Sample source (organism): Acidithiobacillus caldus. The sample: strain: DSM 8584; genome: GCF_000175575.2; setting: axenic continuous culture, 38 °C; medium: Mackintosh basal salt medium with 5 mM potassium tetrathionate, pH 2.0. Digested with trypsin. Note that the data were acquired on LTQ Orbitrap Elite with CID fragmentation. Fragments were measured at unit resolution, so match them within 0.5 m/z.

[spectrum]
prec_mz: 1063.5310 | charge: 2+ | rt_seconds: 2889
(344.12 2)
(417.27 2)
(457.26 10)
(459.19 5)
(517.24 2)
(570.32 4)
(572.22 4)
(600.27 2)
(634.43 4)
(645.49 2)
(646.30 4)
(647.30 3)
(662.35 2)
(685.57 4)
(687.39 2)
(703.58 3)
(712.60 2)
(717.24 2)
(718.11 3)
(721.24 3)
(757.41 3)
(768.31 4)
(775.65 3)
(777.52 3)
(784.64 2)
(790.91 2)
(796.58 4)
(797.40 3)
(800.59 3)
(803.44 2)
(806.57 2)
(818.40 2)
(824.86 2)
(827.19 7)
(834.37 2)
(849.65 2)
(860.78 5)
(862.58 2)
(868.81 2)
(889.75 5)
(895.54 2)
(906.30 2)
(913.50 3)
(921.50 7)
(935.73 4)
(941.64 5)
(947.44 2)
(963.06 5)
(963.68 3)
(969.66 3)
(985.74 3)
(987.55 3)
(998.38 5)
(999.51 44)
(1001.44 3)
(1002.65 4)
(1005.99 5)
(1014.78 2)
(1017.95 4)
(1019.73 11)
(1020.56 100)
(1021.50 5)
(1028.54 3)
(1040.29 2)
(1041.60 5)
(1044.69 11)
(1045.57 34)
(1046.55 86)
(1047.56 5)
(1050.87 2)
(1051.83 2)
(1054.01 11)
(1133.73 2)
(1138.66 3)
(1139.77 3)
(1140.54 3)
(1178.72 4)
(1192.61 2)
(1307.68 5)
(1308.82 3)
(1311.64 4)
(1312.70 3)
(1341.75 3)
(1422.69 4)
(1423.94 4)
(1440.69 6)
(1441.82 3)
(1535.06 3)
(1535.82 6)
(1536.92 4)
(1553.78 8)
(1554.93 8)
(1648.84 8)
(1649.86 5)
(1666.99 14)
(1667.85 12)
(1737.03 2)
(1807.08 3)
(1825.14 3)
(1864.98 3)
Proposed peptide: EAFGEGGGIEQHEVIISAGKP as its M+1 isotope
Reliability: probable, 90%
Theoretical neutral mass: 2124.0487 Da | Bonds covered: 7 of 20 | From protein: Antibiotic biosynthesis monooxygenase (BAE27_05600, A0A1E7YNW5) | Position in protein: 83-103 | Protein's organism: Acidithiobacillus caldus | Neutral mass: 2125.047 Da (M+1 peak)
Matched peaks: y5 (459.19); y7 (685.57); b8-H2O (687.39); y8 (784.64); b9 (818.40); y9-H2O (895.54); y9 (913.50); b10 (947.44); precursor-H2O++ (1054.01); y11 (1178.72); y12 (1307.68); y12 M+1 (1308.82); b13 (1341.75); b14-H2O (1422.69); b14 (1440.69); b14 M+1 (1441.82); b15-H2O (1535.82); b15-H2O M+1 (1536.92); b15 (1553.78); b15 M+1 (1554.93); b16-H2O (1648.84); b16 (1666.99); b16 M+1 (1667.85); b19-NH3 (1864.98)